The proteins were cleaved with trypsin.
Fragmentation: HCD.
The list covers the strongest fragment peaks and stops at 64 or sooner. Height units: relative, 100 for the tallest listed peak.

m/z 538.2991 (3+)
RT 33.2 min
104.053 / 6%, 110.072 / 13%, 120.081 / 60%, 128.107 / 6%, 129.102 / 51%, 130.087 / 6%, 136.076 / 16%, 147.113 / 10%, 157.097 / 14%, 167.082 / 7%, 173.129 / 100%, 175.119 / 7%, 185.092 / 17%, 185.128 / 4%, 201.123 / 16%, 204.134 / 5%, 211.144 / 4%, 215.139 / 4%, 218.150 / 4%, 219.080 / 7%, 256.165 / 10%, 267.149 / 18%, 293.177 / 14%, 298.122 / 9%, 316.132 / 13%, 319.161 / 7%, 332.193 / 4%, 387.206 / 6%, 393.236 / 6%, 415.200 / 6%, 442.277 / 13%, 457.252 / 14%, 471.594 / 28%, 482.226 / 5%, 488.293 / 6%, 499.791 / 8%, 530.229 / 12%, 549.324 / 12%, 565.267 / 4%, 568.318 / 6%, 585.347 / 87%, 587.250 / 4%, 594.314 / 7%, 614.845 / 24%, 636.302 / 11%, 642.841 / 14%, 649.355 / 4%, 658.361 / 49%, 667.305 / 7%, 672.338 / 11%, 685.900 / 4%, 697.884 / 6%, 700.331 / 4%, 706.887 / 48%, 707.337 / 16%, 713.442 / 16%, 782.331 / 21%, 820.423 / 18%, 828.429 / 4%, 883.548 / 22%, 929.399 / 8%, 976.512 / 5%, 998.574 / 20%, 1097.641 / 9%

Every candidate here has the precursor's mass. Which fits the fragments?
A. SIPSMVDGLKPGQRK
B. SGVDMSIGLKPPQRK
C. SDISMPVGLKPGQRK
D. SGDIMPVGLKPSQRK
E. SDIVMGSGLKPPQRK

A
For the b and y ions, the match counts are 15 for A, 1 for B, 7 for C, 2 for D and 1 for E.

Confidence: almost certain
Ions assigned: 147.11 y1 | 488.29 y4 | 585.35 y5 | 293.18 y5^2 | 713.44 y6 | 883.55 y8 | 442.28 y8^2 | 998.57 y9 | 499.79 y9^2 | 1097.64 y10 | 549.32 y10^2 | 614.85 y11^2 | 658.36 y12^2 | 706.89 y13^2 | 471.59 y13^3 | 201.12 b2 | 129.10 y1-H2O | 130.09 y1-NH3 | 568.32 y5-NH3 | 649.36 y12-H2O^2 | 697.88 y13-H2O^2 | 173.13 a2 | 157.10 internal-PS-CO | 167.08 internal-PS-H2O | 185.09 internal-PS | 211.14 internal-IP | 219.08 internal-SM | 298.12 internal-PSM-H2O | 316.13 internal-PSM | 415.20 internal-PSMV | 530.23 internal-PSMVD | 587.25 internal-PSMVDG | 104.05 immonium M